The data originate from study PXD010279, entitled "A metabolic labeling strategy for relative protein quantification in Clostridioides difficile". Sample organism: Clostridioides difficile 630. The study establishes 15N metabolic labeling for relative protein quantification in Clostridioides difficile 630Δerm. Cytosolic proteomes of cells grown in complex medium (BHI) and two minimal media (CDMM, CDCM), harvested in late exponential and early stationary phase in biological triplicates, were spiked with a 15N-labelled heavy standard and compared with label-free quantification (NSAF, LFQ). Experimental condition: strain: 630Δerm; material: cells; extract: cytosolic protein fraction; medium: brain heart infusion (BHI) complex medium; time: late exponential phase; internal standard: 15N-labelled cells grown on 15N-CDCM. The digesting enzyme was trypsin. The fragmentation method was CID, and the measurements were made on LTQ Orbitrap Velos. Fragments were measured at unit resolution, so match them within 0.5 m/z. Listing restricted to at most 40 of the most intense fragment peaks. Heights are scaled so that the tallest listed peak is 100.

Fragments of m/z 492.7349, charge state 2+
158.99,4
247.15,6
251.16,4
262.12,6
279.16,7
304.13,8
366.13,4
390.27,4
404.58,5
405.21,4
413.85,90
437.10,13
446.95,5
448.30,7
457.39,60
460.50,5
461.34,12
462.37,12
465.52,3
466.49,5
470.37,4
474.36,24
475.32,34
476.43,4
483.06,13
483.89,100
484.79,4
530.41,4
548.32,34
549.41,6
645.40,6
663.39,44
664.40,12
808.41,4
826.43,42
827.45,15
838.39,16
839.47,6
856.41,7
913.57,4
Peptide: ASYDSAKDK
Chance of being right: 0.99
Chemical formula: C41H65N11O17
Explained intensity: 76%
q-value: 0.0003
From protein: Cell wall binding protein cwp2 (cwp2, Q183M5)
Position in protein: 156-164
Organism: Clostridioides difficile
Residues the ladder does not order: none
Fragment ions:
158.99,4 "b2"
247.15,6 "?"
251.16,4 "?"
262.12,6 "y2"
279.16,7 "?"
304.13,8 "b3-H2O"
366.13,4 "?"
390.27,4 "y3"
404.58,5 "?"
405.21,4 "?"
413.85,90 "y7^2+"
437.10,13 "b4"
446.95,5 "?"
448.30,7 "?"
457.39,60 "y8^2+"
460.50,5 "?"
461.34,12 "y4"
462.37,12 "?"
465.52,3 "?"
466.49,5 "?"
470.37,4 "?"
474.36,24 "?"
475.32,34 "?"
476.43,4 "?"
483.06,13 "?"
483.89,100 "p-H2O^2+"
484.79,4 "?"
530.41,4 "y5-H2O"
548.32,34 "y5"
549.41,6 "y5 13C"
645.40,6 "y6-H2O"
663.39,44 "y6"
664.40,12 "y6 13C"
808.41,4 "y7-H2O"
826.43,42 "y7"
827.45,15 "y7 13C"
838.39,16 "b8"
839.47,6 "b8 13C"
856.41,7 "?"
913.57,4 "y8"